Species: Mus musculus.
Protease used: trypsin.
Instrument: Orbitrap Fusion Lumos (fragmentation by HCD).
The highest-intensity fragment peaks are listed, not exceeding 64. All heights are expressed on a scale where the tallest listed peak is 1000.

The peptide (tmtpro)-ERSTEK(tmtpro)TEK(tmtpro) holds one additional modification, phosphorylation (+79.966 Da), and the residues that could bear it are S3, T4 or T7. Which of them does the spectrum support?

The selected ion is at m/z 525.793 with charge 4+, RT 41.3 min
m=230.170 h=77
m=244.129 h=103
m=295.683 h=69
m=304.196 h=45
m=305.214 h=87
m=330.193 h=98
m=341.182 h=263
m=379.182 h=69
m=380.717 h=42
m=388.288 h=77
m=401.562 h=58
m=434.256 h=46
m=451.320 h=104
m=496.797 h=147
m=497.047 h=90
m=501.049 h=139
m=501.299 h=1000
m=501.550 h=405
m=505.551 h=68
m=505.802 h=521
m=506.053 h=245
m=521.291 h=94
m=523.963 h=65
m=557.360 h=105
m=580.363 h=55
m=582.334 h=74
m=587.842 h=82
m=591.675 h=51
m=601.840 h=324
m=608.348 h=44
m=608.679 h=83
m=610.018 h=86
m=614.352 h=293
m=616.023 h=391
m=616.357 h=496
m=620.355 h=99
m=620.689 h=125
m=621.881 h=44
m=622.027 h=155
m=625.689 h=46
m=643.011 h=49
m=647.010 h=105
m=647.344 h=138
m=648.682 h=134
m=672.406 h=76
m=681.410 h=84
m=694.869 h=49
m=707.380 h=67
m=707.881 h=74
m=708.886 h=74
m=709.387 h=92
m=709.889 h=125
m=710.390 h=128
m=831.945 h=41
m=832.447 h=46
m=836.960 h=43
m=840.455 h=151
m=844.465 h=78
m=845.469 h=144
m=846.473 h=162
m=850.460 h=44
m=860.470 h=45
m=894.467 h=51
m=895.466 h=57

The answer is S3, corresponding to (tmtpro)-ERS(ph)TEK(tmtpro)TEK(tmtpro). With the modification on S3 there is a fit to b3^2 at 379.182 and y6^2 at 672.406; with it on T4 there is not. With the modification on S3 there is a fit to y4^2 at 557.360, y6^2 at 672.406 and y3 at 681.410; with it on T7 there is not.

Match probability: 98%
Ions assigned:
451.320	y1
580.363	y2
681.410	y3
557.360	y4^2
621.881	y5^2
672.406	y6^2
434.256	b1
295.683	b2^2
379.182	b3^2
330.193	b3-H3PO4^2
380.717	b4-H3PO4^2
501.299	prec-H3PO4^4
521.291	prec-H2O^4
305.214	cleaved tag
501.550	prec-H3PO4^4 13C